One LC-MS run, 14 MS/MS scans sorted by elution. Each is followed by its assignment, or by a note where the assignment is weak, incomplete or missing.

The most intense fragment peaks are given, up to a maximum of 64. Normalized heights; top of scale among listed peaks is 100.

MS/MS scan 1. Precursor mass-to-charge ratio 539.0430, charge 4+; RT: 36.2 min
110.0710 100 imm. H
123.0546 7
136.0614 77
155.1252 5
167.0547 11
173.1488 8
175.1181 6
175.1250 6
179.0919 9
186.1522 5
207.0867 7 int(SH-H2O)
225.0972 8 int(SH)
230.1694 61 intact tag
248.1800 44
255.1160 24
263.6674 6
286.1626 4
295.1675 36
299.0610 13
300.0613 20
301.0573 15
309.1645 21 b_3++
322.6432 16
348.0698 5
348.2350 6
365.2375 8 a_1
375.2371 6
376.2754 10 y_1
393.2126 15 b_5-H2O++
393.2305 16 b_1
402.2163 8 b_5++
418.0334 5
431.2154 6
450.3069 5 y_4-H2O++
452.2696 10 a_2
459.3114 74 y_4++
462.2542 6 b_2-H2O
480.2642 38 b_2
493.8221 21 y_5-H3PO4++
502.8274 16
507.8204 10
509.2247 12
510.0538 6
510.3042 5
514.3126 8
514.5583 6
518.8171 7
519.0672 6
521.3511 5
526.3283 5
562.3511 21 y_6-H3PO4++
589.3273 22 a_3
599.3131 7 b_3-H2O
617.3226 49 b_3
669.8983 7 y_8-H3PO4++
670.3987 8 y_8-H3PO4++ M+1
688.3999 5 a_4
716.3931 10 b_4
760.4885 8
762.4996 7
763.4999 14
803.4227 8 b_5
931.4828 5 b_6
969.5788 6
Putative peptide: [TMT6plex]-YSHVSQHS[Phospho]PSK[TMT6plex]K[TMT6plex] picked at isotope +1, probability 90%
Modifications: a TMT 6/10/11-plex tag on the N-terminus, phosphorylation on S8, a TMT 6/10/11-plex tag on K11 and a TMT 6/10/11-plex tag on K12; Calculated mass: 2151.1446 Da; Protein match: Protein RRP5 homolog (PDCD11, Q14690); Organism: Homo sapiens; Stretches of unproven order: H7-S8, P9-K11

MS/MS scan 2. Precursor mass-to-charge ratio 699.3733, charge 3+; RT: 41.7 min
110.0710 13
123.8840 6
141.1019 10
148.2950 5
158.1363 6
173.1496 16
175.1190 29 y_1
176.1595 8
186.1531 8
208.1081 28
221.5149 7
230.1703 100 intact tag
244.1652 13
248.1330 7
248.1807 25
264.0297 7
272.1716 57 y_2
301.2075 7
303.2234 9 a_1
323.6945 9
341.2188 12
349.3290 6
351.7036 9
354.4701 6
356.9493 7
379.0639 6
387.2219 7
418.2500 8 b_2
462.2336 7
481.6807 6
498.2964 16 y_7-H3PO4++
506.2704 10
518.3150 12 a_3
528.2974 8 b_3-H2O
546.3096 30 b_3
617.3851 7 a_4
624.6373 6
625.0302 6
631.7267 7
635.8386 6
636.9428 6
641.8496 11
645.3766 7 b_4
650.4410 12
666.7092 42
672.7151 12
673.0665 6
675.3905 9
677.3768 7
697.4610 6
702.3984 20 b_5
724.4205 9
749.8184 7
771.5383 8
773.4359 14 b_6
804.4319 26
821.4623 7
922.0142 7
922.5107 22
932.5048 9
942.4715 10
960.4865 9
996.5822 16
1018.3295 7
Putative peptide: [TMT6plex]-TSQVGAASAPAK[TMT6plex]ES[Phospho]PR picked at isotope +1, probability 85%
Modifications: a TMT 6/10/11-plex tag on the N-terminus, a TMT 6/10/11-plex tag on K12 and phosphorylation on S14; Calculated mass: 2094.0876 Da; Protein match: Treacle protein (TCOF1, Q13428); Organism: Homo sapiens; Stretches of unproven order: T1-S2, A7-S14

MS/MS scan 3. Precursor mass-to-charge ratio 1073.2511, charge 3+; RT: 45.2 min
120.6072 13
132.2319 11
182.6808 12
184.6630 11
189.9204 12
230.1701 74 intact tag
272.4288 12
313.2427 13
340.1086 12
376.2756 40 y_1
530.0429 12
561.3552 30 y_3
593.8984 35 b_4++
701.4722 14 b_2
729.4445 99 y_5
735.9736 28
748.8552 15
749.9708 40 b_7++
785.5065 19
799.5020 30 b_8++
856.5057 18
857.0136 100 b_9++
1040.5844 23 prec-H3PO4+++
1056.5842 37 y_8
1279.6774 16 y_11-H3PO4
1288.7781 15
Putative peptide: [TMT6plex]-K[TMT6plex]NQK[TMT6plex]PSQVN[Deamidated]GAPGS[Phospho]PTEPAGQK[TMT6plex], probability 90%
Modifications: a TMT 6/10/11-plex tag on the N-terminus, a TMT 6/10/11-plex tag on K1, a TMT 6/10/11-plex tag on K4, deamidation on N9, phosphorylation on S14 and a TMT 6/10/11-plex tag on K22; Calculated mass: 3216.7315 Da; Protein match: Myb-binding protein 1A (MYBBP1A, Q9BQG0); Organism: Homo sapiens; Stretches of unproven order: K1-N2, Q3-K4, P5-Q7, G10-S14, P15-E17, P18-A19, G20-Q21

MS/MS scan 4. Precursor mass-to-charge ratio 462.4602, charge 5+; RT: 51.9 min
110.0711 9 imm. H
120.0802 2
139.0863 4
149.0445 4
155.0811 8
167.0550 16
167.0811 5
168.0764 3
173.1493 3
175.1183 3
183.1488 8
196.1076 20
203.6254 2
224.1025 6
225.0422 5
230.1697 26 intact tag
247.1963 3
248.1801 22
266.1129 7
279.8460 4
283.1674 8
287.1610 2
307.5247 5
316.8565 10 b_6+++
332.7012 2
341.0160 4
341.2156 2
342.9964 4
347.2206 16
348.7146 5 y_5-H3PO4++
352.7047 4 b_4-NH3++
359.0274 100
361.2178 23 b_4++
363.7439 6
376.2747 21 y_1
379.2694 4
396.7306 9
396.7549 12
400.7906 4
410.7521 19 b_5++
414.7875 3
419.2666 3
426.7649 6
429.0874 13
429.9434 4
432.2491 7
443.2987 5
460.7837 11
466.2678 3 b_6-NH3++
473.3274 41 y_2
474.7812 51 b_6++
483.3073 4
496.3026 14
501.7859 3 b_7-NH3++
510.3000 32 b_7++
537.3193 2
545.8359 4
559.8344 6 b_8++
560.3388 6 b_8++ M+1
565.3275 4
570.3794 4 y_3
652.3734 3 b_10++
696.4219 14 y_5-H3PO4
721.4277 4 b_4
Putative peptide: [TMT6plex]-RTPHVQAVQGPLGS[Phospho]PPK[TMT6plex] picked at isotope +1, probability 99%
Modifications: a TMT 6/10/11-plex tag on the N-terminus, phosphorylation on S14 and a TMT 6/10/11-plex tag on K17; Calculated mass: 2306.2666 Da; Protein match: Plectin (PLEC, Q15149); Organism: Homo sapiens; Stretches of unproven order: R1-H4, Q9-G10, P11-S14

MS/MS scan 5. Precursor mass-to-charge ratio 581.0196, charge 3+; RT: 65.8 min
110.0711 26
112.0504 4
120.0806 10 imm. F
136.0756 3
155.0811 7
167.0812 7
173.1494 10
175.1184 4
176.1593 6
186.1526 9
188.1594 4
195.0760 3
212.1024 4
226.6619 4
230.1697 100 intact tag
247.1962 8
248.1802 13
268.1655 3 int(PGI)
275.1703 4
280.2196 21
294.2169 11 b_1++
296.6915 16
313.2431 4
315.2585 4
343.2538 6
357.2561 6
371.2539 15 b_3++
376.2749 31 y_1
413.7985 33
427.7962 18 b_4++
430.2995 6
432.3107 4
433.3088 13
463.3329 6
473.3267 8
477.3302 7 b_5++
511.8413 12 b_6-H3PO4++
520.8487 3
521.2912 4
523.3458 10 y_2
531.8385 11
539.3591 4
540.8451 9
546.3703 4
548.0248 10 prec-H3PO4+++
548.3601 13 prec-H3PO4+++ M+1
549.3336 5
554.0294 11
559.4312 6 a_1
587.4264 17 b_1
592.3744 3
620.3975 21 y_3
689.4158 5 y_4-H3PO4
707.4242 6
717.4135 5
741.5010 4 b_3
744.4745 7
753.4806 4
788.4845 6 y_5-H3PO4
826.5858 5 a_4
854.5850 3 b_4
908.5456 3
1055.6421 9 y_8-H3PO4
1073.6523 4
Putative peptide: [TMT6plex]-K[TMT6plex]PGIVS[Phospho]PFK[TMT6plex] picked at isotope +1, probability 99%
Modifications: a TMT 6/10/11-plex tag on the N-terminus, a TMT 6/10/11-plex tag on K1, phosphorylation on S6 and a TMT 6/10/11-plex tag on K9; Calculated mass: 1739.0355 Da; Protein match: Cerebral cavernous malformations 2 protein (CCM2, Q9BSQ5); Organism: Homo sapiens; Stretches of unproven order: P2-G3

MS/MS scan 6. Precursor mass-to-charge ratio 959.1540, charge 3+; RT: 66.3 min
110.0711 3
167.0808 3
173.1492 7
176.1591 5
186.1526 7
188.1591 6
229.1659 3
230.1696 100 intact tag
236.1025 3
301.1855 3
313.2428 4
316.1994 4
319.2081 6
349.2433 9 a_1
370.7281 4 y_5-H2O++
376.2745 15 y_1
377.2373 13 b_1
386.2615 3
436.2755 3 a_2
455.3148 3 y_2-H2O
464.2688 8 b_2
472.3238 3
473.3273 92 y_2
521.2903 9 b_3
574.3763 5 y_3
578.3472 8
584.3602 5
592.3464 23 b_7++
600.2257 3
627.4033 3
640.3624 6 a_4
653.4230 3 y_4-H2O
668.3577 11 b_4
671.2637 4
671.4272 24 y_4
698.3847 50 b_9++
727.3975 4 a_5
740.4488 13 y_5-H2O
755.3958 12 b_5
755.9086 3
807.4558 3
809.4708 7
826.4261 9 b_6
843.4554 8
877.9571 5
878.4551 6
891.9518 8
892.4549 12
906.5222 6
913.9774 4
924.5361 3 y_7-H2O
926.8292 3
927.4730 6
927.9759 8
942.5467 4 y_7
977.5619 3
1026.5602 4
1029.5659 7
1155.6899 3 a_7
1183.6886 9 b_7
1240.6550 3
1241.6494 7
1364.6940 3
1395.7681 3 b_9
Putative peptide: [TMT6plex]-FSGFSAK[TMT6plex]PN[Deamidated]NS[Phospho]GEAPSSPTPK[TMT6plex], probability 80%; else [TMT6plex]-FSGFSAK[TMT6plex]PNNSGEAPSS[Phospho]PTPK[TMT6plex] picked at isotope +1, probability 5%
Protein match: DNA ligase 3 (LIG3, P49916); Organism: Homo sapiens

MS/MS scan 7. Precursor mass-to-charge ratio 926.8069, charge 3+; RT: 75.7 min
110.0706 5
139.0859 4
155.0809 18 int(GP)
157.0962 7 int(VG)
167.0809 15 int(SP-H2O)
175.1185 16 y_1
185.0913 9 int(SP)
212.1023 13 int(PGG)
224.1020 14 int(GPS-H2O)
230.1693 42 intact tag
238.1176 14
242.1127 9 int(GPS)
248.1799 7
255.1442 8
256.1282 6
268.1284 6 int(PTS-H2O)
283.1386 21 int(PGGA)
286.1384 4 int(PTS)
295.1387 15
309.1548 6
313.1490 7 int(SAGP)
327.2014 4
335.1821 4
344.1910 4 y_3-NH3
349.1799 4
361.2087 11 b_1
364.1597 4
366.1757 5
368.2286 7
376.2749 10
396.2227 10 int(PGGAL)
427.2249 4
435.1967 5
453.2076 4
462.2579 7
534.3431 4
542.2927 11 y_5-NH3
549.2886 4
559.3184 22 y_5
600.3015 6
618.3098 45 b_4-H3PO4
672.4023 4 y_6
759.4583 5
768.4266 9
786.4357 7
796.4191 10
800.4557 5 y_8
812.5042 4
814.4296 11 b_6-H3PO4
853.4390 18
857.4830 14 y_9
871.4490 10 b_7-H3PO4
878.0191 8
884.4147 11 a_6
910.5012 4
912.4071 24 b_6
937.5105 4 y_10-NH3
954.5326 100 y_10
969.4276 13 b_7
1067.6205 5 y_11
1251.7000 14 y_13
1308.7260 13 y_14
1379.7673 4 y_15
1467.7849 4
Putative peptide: [TMT6plex]-MT[Phospho]SSPVGP[Oxidation]GTASAGPSLPGGALPTSVR picked at isotope +1, probability 90%
Modifications: a TMT 6/10/11-plex tag on the N-terminus, phosphorylation on T2 and oxidation on P8; Calculated mass: 2776.3670 Da; Protein match: Nuclear receptor coactivator 6 (NCOA6, Q14686); Organism: Homo sapiens; Stretches of unproven order: T2-V6, P8-S12, P15-S16, G20-A21, P23-V26

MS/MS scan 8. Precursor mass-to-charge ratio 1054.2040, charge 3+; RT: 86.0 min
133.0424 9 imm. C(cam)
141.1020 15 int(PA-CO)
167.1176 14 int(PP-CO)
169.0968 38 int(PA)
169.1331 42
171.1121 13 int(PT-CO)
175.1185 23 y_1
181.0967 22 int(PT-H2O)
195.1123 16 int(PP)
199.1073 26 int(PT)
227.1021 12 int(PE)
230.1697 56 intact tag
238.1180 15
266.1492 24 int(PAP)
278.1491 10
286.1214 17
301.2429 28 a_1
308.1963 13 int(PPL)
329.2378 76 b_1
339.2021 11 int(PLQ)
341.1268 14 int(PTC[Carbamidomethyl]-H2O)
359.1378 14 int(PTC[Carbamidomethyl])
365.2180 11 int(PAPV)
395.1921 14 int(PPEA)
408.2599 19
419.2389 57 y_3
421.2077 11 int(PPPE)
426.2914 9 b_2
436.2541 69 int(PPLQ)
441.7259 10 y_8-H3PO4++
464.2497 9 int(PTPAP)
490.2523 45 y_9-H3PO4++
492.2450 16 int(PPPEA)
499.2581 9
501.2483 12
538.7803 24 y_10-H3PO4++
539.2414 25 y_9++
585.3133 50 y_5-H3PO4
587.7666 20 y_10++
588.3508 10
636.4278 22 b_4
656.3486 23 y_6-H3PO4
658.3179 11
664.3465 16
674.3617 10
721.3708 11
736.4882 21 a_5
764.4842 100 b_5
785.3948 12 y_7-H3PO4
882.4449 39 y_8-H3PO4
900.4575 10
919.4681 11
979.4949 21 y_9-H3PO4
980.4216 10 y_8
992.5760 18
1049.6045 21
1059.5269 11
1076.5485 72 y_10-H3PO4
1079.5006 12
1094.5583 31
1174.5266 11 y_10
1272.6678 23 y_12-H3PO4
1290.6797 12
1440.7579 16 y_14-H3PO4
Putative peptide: [TMT6plex]-VPPLQPM[Oxidation]GPTC[Carbamidomethyl]PTPAPVPPPEAPS[Phospho]PFR picked at isotope +1, probability 90%
Modifications: a TMT 6/10/11-plex tag on the N-terminus, oxidation on M7, carbamidomethylation on C11 and phosphorylation on S24; Calculated mass: 3158.5537 Da; Protein match: Proline-, glutamic acid- and leucine-rich protein 1 (PELP1, Q8IZL8); Organism: Homo sapiens; Stretches of unproven order: P3-L4, P6-V17, P20-S24, P25-F26

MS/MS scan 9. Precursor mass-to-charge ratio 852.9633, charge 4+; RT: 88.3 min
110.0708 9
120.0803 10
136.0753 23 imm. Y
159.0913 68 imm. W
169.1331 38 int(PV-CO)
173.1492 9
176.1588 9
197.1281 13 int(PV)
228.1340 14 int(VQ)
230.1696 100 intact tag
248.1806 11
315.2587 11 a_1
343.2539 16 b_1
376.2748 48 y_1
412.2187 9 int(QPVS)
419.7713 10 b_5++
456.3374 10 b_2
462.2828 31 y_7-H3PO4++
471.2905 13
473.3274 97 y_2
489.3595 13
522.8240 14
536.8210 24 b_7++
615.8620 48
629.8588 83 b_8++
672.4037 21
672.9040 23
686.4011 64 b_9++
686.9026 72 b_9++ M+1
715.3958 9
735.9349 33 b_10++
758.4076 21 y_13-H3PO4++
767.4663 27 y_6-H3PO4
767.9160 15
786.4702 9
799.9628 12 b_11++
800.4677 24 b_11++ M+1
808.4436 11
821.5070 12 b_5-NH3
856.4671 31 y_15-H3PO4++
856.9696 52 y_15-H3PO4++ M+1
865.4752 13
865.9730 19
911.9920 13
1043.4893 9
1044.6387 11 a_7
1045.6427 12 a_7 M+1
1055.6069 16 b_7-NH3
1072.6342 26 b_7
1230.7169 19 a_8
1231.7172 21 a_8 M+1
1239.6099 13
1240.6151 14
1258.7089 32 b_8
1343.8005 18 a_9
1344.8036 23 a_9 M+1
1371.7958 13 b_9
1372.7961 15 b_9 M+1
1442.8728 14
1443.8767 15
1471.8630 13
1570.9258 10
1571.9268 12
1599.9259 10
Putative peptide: [TMT6plex]-LIRPEYAWIVQPVSGAVYDRPGAS[Phospho]PK[TMT6plex] picked at isotope +1, probability 95%
Modifications: a TMT 6/10/11-plex tag on the N-terminus, phosphorylation on S24 and a TMT 6/10/11-plex tag on K26; Calculated mass: 3406.8208 Da; Protein match: Nuclear pore complex protein Nup160 (NUP160, Q12769); Organism: Homo sapiens; Stretches of unproven order: R3-E5, Y6-A7, P12-S24

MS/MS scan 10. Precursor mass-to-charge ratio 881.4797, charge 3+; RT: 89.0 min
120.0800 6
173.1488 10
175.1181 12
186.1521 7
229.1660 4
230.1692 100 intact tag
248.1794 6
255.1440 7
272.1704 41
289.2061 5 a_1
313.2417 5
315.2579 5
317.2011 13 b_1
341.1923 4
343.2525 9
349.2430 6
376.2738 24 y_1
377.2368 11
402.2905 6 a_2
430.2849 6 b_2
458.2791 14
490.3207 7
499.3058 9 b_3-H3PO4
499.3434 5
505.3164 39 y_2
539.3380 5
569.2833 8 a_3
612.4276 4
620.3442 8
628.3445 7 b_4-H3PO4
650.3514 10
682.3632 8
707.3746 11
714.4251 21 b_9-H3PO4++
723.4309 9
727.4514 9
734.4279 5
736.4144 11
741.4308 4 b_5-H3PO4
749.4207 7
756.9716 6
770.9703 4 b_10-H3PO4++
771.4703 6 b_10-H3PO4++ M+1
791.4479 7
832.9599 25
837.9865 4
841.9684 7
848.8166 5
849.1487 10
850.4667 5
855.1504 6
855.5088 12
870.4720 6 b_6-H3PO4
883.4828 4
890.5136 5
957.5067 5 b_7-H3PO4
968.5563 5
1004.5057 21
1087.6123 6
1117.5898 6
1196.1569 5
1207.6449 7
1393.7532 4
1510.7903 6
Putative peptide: [TMT6plex]-SLS[Phospho]ELESLK[TMT6plex]LPAESNEK[TMT6plex] picked at isotope +1, probability 70%

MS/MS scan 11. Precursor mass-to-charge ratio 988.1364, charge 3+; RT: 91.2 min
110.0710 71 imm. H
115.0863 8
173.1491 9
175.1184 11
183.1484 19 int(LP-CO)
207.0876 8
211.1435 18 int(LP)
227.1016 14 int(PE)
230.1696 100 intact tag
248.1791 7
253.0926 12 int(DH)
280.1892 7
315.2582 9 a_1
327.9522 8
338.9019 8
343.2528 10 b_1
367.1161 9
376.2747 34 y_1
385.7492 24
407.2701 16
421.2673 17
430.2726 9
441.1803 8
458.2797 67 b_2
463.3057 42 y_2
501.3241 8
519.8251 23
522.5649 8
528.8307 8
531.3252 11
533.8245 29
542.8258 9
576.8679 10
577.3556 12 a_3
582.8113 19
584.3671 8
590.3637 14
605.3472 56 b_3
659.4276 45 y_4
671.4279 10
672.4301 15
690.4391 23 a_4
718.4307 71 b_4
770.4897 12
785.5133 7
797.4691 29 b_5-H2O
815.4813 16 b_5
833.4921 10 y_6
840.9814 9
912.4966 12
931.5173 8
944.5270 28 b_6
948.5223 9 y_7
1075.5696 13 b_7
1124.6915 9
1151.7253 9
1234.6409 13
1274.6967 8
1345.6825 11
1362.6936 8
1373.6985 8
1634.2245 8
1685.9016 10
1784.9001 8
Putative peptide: [TMT6plex]-LDFLPEMM[Oxidation]VDHC[Carbamidomethyl]S[Phospho]LN[Deamidated]SSPVSK[TMT6plex] picked at isotope +1, probability 65%; else [TMT6plex]-LDFLPEMM[Oxidation]VDHC[Carbamidomethyl]S[Phospho]LNSSPVSK[TMT6plex] picked at isotope +2, probability 15%
Protein match: Isoform 4 of CUGBP Elav-like family member 1 (CELF1, Q92879-4); Organism: Homo sapiens

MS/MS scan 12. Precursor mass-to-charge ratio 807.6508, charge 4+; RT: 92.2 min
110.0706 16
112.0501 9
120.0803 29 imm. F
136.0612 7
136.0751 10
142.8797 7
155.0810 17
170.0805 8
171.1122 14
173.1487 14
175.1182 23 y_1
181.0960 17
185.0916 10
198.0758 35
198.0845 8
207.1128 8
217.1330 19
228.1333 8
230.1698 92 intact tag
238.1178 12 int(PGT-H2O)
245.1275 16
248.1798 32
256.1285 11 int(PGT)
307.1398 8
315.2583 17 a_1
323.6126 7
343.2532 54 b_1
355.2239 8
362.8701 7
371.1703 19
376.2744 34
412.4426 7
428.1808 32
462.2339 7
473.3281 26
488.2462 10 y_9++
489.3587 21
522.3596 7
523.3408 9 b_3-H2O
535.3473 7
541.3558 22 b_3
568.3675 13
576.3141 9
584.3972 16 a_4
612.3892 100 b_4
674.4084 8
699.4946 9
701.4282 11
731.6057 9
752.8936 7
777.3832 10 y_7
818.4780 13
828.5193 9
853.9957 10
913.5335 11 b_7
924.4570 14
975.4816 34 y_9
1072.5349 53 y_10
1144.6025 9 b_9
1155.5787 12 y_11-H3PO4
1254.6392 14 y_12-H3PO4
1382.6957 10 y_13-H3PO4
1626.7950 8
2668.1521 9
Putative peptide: [TMT6plex]-LPTAPFGC[Carbamidomethyl]APGTSFLQVT[Phospho]PPTSQNTTAR picked at isotope +1, probability 90%
Modifications: a TMT 6/10/11-plex tag on the N-terminus, carbamidomethylation on C8 and phosphorylation on T18; Calculated mass: 3225.5733 Da; Protein match: Zinc finger protein 280C (ZNF280C, Q8ND82); Organism: Homo sapiens; Stretches of unproven order: P2-T3, P5-G7, C8-A9, P10-T18, P20-T21, S22-A27

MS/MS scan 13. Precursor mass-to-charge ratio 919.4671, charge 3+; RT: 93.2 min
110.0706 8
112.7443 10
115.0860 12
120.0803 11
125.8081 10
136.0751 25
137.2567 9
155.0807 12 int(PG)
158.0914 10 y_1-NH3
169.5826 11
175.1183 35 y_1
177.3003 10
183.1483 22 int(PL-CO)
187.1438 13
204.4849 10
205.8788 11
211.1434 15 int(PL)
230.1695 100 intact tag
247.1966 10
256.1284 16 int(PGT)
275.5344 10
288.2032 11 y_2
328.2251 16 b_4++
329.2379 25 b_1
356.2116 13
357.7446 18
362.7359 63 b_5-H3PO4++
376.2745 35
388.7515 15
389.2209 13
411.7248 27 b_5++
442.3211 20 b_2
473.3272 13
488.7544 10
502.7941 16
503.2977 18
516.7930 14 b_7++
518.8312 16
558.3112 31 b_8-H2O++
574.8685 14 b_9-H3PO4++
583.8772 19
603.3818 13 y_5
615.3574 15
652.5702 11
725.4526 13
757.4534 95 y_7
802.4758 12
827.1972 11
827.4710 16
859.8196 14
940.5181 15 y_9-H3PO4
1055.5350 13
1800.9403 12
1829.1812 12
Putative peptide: [TMT6plex]-VLGRS[Phospho]PLTILQDDNS[Phospho]PGTLTLR picked at isotope +1, probability 98%
Modifications: a TMT 6/10/11-plex tag on the N-terminus, phosphorylation on S5 and phosphorylation on S15; Calculated mass: 2754.3921 Da; Protein match: Cell division cycle-associated protein 3 (CDCA3, Q99618); Organism: Homo sapiens; Stretches of unproven order: G3-R4, P6-L7, T8-S15, P16-G17, T18-T20

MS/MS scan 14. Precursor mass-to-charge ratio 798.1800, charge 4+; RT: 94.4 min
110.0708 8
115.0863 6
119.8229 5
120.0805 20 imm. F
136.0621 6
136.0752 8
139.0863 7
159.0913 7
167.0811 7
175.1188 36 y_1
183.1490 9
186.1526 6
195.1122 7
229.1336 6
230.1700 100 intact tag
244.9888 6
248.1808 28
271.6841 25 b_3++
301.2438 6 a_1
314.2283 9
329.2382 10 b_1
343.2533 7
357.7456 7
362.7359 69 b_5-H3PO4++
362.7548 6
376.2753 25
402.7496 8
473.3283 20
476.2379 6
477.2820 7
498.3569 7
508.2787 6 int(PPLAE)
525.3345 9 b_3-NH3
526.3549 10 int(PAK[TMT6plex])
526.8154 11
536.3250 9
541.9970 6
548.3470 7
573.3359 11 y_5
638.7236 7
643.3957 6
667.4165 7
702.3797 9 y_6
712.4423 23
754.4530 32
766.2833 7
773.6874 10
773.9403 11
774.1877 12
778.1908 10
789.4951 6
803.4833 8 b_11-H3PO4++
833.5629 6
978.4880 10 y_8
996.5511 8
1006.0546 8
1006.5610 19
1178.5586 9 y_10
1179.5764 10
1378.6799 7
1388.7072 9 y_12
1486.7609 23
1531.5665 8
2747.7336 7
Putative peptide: [TMT6plex]-VGRLS[Phospho]PC[Carbamidomethyl]VPAK[TMT6plex]PPLAEFEEGLLDR picked at isotope +1, probability 90%
Modifications: a TMT 6/10/11-plex tag on the N-terminus, phosphorylation on S5, carbamidomethylation on C7 and a TMT 6/10/11-plex tag on K11; Calculated mass: 3187.6871 Da; Protein match: NGFI-A-binding protein 2 (NAB2, Q15742); Organism: Homo sapiens; Stretches of unproven order: G2-R3, L4-P12, P13-L14, A15-E16, F17-E18, G20-D23

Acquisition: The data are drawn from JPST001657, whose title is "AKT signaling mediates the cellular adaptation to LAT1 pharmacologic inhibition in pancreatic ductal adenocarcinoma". The sample under study is from Homo sapiens. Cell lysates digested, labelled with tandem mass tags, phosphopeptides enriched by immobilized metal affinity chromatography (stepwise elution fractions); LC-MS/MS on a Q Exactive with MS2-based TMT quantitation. Peptides were produced with trypsin as the protease. The mass spectrometer was Q Exactive.